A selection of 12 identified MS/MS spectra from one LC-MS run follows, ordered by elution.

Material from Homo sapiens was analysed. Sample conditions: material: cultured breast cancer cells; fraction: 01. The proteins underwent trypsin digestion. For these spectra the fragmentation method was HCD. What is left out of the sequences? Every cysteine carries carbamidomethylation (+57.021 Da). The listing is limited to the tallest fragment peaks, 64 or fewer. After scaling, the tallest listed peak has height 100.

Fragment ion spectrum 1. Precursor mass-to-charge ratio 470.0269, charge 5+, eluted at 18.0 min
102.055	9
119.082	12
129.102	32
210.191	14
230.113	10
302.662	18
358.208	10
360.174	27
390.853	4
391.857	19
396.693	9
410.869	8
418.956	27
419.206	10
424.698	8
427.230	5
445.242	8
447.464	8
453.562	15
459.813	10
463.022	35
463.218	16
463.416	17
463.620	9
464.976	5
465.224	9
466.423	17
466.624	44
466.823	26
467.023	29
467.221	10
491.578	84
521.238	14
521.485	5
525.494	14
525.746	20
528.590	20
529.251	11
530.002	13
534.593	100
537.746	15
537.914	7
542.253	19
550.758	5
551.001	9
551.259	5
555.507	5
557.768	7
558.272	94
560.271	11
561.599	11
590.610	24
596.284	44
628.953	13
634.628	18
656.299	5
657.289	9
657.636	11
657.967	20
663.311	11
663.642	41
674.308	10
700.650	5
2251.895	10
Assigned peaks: y5++ (302.662), y6++ (360.174), y7++ (424.698), y9++ (537.746), y10+++ (410.869), y11+++ (453.562), y12+++ (491.578), y13+++ (534.593), y14+++ (558.272), y15+++ (596.284), y16+++ (634.628), y17+++ (663.642), b3 (358.208), b4 (445.242), b5 (560.271), b6 (674.308), b4-H2O (427.230), b5-H2O (542.253), b6-H2O (656.299), b6-NH3 (657.289), parent-H2O^5 (466.423), parent-NH3^5 (466.624), int TQ (230.113), imm. E (102.055), parent-NH3^5 isotope (466.823), parent-NH3^5 2nd isotope (467.023), parent-NH3^5 3rd isotope (467.221)
Leading candidate: KTQSN[Deamidated]NAENKRPEEDRESGR
Est. probability: 85%
Close rivals: KTQSNN[Deamidated]AENKRPEEDRESGR 10%
The site of the modification is ambiguous.
Backbone bonds with an ion: 12 of 19 | Protein: Serine/threonine-protein kinase MARK2 (MARK2, Q7KZI7)

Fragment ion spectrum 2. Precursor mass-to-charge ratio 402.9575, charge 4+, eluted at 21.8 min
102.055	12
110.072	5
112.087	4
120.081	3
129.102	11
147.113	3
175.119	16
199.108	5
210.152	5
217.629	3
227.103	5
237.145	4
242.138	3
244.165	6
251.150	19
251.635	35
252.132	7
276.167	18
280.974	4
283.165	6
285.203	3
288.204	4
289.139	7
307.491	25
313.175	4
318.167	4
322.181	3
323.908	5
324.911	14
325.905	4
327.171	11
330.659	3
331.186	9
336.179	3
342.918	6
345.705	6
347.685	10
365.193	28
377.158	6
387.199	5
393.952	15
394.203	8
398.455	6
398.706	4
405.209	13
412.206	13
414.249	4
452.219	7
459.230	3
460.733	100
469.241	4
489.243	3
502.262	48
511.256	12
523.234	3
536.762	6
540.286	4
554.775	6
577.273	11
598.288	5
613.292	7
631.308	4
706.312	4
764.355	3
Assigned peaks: y1 (175.119), y4++ (283.165), y5++ (347.685), y6++ (412.206), y7++ (460.733), y7+++ (307.491), y8++ (511.256), y9++ (554.775), y10++ (598.288), b2 (285.203), b3 (414.249), y7-NH3++ (452.219), b4-H2O++ (242.138), b6-H2O++ (336.179), parent-H2O++++ (398.455), imm. E (102.055), imm. R-NH3 (112.087), imm. F (120.081), parent-H2O++++ isotope (398.706)
Leading candidate: RKESSTPEEFSRR
Est. probability: 99%
Backbone bonds with an ion: 9 of 12 | Protein: Citron Rho-interacting kinase (CIT, O14578)

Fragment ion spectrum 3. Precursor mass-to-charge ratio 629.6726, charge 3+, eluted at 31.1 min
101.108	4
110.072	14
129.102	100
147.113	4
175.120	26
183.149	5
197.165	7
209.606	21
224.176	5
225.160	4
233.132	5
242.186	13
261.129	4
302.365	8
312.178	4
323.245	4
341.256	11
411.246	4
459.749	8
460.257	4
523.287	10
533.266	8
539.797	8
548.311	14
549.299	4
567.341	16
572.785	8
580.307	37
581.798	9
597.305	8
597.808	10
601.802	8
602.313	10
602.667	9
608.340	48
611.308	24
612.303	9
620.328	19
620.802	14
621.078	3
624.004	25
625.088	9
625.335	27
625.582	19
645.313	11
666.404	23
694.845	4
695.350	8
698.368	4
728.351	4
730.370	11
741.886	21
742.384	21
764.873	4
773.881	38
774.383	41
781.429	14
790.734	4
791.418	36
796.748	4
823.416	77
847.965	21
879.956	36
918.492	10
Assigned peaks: y1 (175.120), y2 (312.178), y3 (411.246), y5 (567.341), y6 (666.404), y7 (781.429), y8 (918.492), y8++ (459.749), y9++ (533.266), y10++ (601.802), y11++ (645.313), y12++ (694.845), y13++ (730.370), y14++ (773.881), y15++ (823.416), y16++ (879.956), b2 (242.186), b3 (341.256), b11++ (611.308), y13-CH4SO++ (698.368), y14-CH4SO++ (741.886), y14-H2O++ (764.873), y15-CH4SO++ (791.418), y16-CH4SO++ (847.965), b2-H2O (224.176), b2-NH3 (225.160), b3-H2O (323.245), a1 (101.108), parent-CH4SO+++ (608.340), parent-NH3+++ (624.004), imm. H (110.072), y14-CH4SO++ isotope (742.384), y14++ isotope (774.383)
Leading candidate: KLVSAVSHM[Oxidation]HDVGVVHR
Est. probability: 99%
Backbone bonds with an ion: 15 of 16 | Protein: Ribosomal protein S6 kinase alpha-5 (RPS6KA5, O75582)

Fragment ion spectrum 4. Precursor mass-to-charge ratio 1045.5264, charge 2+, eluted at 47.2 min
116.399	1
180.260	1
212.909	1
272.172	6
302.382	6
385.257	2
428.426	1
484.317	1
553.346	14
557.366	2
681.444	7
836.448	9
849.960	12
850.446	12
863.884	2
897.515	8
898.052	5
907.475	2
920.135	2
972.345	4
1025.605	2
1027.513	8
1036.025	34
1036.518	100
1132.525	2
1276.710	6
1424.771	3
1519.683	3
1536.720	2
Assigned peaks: y2 (272.172), y3 (385.257), y5 (553.346), y6 (681.444), y8 (897.515), y9 (1025.605), y12 (1276.710), y16++ (849.960), y17++ (907.475), b14 (1536.720), b14-NH3 (1519.683), parent-H2O++ (1036.025), parent-NH3++ (1036.518)
Leading candidate: QFDSSTFGGHKSEKPALPR as its M+1 isotope
Est. probability: 90%
Backbone bonds with an ion: 9 of 18 | Protein: Tyrosine-protein kinase ABL1 (ABL1, P00519)

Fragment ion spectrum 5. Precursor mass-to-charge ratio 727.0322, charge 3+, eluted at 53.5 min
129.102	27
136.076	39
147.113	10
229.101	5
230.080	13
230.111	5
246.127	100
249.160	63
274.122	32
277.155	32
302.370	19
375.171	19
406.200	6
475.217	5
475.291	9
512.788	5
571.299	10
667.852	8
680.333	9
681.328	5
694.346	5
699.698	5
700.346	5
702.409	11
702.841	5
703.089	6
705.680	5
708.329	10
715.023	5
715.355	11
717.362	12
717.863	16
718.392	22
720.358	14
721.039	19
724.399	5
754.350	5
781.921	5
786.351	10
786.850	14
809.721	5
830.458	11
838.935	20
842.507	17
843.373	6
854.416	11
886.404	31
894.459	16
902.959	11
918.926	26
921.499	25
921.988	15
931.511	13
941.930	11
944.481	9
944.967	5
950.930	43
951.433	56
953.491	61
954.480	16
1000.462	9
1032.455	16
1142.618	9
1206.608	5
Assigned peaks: y1 (147.113), y4 (475.291), y6 (702.409), y7 (830.458), y8 (931.511), y10 (1206.608), y11++ (667.852), y12++ (724.399), y13++ (781.921), y14++ (838.935), y15++ (902.959), y16++ (953.491), b2 (274.122), b3 (375.171), y1-H2O (129.102), y10-CH4SO (1142.618), y15-NH3++ (894.459), y16-H2O++ (944.481), y16-NH3++ (944.967), b16-H2O++ (951.433), a2 (246.127), parent-H2O+++ (721.039)
Leading candidate: CLTQNDLKM[Oxidation]QTQQVNTLK
Est. probability: 99%
Backbone bonds with an ion: 12 of 17 | Protein: Rho-associated protein kinase 2 (ROCK2, O75116)

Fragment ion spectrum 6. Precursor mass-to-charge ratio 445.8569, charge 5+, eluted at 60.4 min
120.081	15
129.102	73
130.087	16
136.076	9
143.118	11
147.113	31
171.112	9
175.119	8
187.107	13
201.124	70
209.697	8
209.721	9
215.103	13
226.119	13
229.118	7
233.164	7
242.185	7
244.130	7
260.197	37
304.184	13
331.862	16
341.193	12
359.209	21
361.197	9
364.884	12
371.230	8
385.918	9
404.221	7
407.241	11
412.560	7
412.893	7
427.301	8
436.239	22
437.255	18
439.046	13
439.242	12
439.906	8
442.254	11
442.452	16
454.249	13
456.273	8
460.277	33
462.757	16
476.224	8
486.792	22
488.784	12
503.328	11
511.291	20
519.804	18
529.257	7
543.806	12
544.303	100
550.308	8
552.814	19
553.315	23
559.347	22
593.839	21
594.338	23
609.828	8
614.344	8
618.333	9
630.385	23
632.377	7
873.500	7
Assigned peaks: y1 (147.113), y2 (260.197), y4 (460.277), y5 (559.347), y6 (630.385), y8 (873.500), y8++ (437.255), y9++ (486.792), y10++ (544.303), y11++ (593.839), b2 (242.185), b5 (614.344), b7++ (407.241), b8+++ (304.184), b9++ (519.804), y1-H2O (129.102), y1-NH3 (130.087), y3-H2O (371.230), b9-NH3++ (511.291), b11-NH3++ (618.333), parent-NH3^5 (442.254), int AV-CO (143.118), int AV (171.112), int VD-CO (187.107), int VD (215.103), int PQ (226.119), int DK (244.130), parent-NH3^5 isotope (442.452), y11++ isotope (594.338)
Leading candidate: KLKEDKAPQVDVDKAVAELK as its M+1 isotope
Est. probability: 90%
Backbone bonds with an ion: 13 of 19 | Protein: Glycine--tRNA ligase (GARS1, P41250)

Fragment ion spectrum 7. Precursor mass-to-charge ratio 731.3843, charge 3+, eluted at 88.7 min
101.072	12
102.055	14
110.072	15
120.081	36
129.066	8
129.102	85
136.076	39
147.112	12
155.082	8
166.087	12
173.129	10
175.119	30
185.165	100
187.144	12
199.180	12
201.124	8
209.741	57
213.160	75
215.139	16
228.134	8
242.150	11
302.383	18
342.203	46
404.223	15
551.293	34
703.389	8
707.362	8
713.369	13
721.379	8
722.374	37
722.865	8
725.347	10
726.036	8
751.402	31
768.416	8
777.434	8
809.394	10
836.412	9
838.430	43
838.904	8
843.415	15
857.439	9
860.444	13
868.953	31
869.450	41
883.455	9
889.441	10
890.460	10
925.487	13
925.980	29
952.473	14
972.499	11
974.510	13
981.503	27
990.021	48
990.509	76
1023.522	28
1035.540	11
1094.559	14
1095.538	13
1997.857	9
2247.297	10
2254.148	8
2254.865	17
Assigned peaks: y1 (175.119), y3 (404.223), y4 (551.293), y6 (751.402), y7 (838.430), y8 (952.473), y9 (1023.522), y10 (1094.559), y16++ (869.450), y17++ (925.980), y18++ (990.509), b2 (213.160), b3 (342.203), b8 (857.439), b14++ (721.379), y16-H2O++ (860.444), y18-H2O++ (981.503), a2 (185.165), int LS-CO (173.129), int LS (201.124), imm. Q (101.072), imm. E (102.055), imm. F (120.081)
Leading candidate: IVELSEAN[Deamidated]KLAANSSLFTQR
Est. probability: 90%
Backbone bonds with an ion: 12 of 19 | Protein: Citron Rho-interacting kinase (CIT, O14578)

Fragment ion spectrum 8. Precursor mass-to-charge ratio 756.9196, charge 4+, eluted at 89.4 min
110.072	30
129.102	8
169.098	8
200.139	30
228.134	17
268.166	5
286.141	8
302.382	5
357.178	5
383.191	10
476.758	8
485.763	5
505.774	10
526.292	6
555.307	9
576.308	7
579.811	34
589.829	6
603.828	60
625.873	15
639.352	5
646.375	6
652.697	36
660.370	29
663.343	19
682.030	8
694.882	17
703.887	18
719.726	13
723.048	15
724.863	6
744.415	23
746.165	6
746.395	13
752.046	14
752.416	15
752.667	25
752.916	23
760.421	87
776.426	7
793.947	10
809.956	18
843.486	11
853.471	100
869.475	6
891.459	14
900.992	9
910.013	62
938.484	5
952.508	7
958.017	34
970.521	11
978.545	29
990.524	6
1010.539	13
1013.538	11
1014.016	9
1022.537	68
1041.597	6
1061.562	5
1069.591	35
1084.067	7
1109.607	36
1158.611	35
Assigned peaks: y11++ (625.873), y14++ (760.421), y15++ (809.956), y16++ (853.471), y17++ (910.013), y18++ (978.545), y18+++ (652.697), b7 (869.475), b8 (970.521), b8++ (485.763), b9 (1069.591), b10++ (603.828), b11++ (660.370), b12++ (703.887), b8-H2O (952.508), b8-H2O++ (476.758), b9-H2O++ (526.292), b12-H2O++ (694.882), b13-H2O++ (744.415), a9 (1041.597), parent-H2O++++ (752.416), parent-NH3++++ (752.667), int IN-CO (200.139), int IN (228.134), imm. H (110.072), parent-NH3++++ isotope (752.916)
Leading candidate: RVLEEELTVHLSVPGDTILINNRPGPR
Est. probability: 90%
Backbone bonds with an ion: 8 of 26 | Protein: Epithelial discoidin domain-containing receptor 1 (DDR1, Q08345)

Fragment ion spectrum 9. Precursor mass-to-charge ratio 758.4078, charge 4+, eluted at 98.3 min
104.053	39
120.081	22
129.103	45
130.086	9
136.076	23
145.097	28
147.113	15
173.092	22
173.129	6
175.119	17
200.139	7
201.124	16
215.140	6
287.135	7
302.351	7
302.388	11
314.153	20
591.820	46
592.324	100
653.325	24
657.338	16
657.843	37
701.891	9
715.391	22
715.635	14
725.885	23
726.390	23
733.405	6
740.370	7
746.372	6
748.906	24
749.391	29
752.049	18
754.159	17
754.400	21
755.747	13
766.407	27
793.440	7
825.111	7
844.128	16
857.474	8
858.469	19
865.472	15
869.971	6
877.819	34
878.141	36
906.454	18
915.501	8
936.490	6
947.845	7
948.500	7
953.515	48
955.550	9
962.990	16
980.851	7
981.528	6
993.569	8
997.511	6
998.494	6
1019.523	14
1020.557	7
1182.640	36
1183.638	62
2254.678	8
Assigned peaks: y1 (147.113), y7 (653.325), y8 (766.407), y9 (865.472), y10 (993.569), y16++ (869.971), y23+++ (825.111), y24+++ (844.128), y25+++ (877.819), y26+++ (915.501), y27+++ (953.515), y27++++ (715.391), b2 (173.092), b3 (287.135), b17++ (906.454), b18++ (962.990), b19++ (1019.523), b21+++ (755.747), b22+++ (793.440), y1-H2O (129.103), y1-NH3 (130.086), y8-NH3 (749.391), a2 (145.097), parent-NH3++++ (754.159), imm. F (120.081), imm. Y (136.076), y27++++ isotope (715.635)
Leading candidate: TANLTGHAEKVGIENFELLKVLGTGAYGK
Est. probability: 90%
Backbone bonds with an ion: 13 of 28 | Protein: Ribosomal protein S6 kinase alpha-5 (RPS6KA5, O75582)

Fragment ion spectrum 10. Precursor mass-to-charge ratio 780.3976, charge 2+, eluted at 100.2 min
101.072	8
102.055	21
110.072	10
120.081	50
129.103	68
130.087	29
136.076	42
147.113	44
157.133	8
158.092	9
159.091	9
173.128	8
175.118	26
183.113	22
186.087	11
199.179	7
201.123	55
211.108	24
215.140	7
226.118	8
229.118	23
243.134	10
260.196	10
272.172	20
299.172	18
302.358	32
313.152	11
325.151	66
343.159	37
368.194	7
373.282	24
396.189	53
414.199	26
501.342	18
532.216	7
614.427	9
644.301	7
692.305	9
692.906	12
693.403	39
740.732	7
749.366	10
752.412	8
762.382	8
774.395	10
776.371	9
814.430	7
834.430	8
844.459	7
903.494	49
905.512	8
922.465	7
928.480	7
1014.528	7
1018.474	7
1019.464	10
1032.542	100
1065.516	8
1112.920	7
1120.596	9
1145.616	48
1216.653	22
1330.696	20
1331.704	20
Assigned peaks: y1 (147.113), y2 (260.196), y3 (373.282), y4 (501.342), y5 (614.427), y7 (903.494), y8 (1032.542), y9 (1145.616), y10 (1216.653), y11 (1330.696), b2 (229.118), b3 (343.159), b4 (414.199), y1-H2O (129.103), y1-NH3 (130.087), y8-H2O (1014.528), b2-H2O (211.108), b3-H2O (325.151), b4-H2O (396.189), a1 (102.055), a2 (201.123), int NA-CO (158.092), int NA (186.087), int LE-CO (215.140), int LE (243.134), int NAL (299.172), imm. Q (101.072), y11 isotope (1331.704)
Leading candidate: EVNALECEIQLLK as its M+1 isotope
Est. probability: 90%
Backbone bonds with an ion: 10 of 12 | Protein: Mitogen-activated protein kinase kinase kinase 2 (MAP3K2, Q9Y2U5)

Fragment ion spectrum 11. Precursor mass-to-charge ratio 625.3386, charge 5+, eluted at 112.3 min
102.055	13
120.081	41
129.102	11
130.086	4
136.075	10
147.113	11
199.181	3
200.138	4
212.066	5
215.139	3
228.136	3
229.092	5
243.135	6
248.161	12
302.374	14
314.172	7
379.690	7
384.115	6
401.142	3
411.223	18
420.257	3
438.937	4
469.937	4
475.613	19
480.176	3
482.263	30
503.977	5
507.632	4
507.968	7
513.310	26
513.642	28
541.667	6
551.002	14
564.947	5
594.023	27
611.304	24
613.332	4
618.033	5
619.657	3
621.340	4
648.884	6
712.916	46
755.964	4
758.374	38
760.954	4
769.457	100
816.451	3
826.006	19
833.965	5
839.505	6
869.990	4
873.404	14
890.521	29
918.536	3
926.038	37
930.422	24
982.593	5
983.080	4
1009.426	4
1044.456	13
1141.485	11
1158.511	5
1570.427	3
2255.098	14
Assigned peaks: y1 (147.113), y2 (248.161), y3 (411.223), y4 (482.263), y5 (611.304), y6 (758.374), y6++ (379.690), y7 (873.404), y8 (930.422), y9 (1044.456), y10 (1158.511), b5 (613.332), b7 (839.505), b7++ (420.257), b11++ (648.884), b12++ (712.916), b12+++ (475.613), b13++ (769.457), b13+++ (513.310), b14++ (826.006), b14+++ (551.002), b15++ (890.521), b15+++ (594.023), b16++ (926.038), b17++ (982.593), y1-H2O (129.102), y1-NH3 (130.086), y10-NH3 (1141.485), b13-NH3++ (760.954), int IN-CO (200.138), int EI-CO (215.139), int IN (228.136), int NN (229.092), int EI (243.135), int IEA (314.172), int NNGD (401.142), imm. E (102.055), imm. F (120.081), imm. Y (136.075), b13+++ isotope (513.642)
Leading candidate: ARKQEIIKVTEQLIEAINNGDFEAYTK as its M+1 isotope
Est. probability: 90%
Backbone bonds with an ion: 18 of 26 | Protein: Calcium/calmodulin-dependent protein kinase type II subunit delta (CAMK2D, Q13557)

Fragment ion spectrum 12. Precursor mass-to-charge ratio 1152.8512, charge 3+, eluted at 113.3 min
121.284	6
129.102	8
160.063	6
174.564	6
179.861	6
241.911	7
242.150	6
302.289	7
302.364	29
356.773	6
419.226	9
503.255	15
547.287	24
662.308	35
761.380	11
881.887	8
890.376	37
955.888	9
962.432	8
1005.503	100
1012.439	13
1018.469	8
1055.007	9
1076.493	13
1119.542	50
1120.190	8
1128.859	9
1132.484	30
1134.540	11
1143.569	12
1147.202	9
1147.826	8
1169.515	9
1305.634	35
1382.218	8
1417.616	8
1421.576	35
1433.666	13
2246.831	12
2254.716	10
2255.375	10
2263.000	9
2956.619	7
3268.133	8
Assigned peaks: y4 (419.226), y6 (547.287), y7 (662.308), y8 (761.380), y10 (1005.503), y10++ (503.255), y11 (1119.542), y12 (1305.634), y13 (1433.666), y18++ (1018.469), b10 (1132.484), b13 (1421.576), b16++ (890.376), b17++ (955.888), b18++ (1012.439), b20++ (1169.515), y1-H2O (129.102), int LQ (242.150)
Leading candidate: ETEARDEMGLSSDPNFMLQWNPFVDGANTGK
Est. probability: 90%
Backbone bonds with an ion: 12 of 30 | Protein: Mitogen-activated protein kinase kinase kinase kinase 5 (MAP4K5, Q9Y4K4)